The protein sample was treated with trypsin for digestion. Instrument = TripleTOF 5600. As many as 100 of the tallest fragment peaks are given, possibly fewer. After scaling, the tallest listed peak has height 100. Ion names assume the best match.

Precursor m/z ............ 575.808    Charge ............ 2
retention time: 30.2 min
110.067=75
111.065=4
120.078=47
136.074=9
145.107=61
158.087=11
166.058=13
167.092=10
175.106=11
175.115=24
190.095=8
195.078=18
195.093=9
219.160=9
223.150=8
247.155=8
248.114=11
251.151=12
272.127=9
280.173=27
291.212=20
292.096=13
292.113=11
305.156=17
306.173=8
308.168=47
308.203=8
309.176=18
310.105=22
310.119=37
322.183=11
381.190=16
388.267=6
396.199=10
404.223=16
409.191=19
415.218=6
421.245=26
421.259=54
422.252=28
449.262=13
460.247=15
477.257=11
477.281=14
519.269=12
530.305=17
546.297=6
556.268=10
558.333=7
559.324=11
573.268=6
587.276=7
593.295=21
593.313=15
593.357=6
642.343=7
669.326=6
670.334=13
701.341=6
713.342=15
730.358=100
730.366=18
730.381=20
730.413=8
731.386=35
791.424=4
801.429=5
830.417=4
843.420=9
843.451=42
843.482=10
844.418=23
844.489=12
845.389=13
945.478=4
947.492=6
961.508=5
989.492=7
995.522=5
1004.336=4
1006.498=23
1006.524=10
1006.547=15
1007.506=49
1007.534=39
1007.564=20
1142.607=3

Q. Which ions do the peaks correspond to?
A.
322.183 y2
593.313 y5
843.451 y7
308.168 b1
421.259 b2
730.366 b5
415.218 b6^2+
305.156 y2-17
404.223 y3-17
713.342 y6-17
280.173 a1
272.127 internal GDV
120.078 immonium F
136.074 immonium Y

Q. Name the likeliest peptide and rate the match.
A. [iTRAQ4plex]-YIHGDVFR [0.95]

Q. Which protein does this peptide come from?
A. Transmembrane 9 superfamily member 2 (TMN2, Q940S0), residues 278 to 285; the same sequence is also encoded elsewhere (other genes: 4).

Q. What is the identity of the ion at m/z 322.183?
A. The peak at m/z 322.183 comes from y2, that is, the last 2 residues (FR), charge 1+.

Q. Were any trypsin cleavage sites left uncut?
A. No missed sites.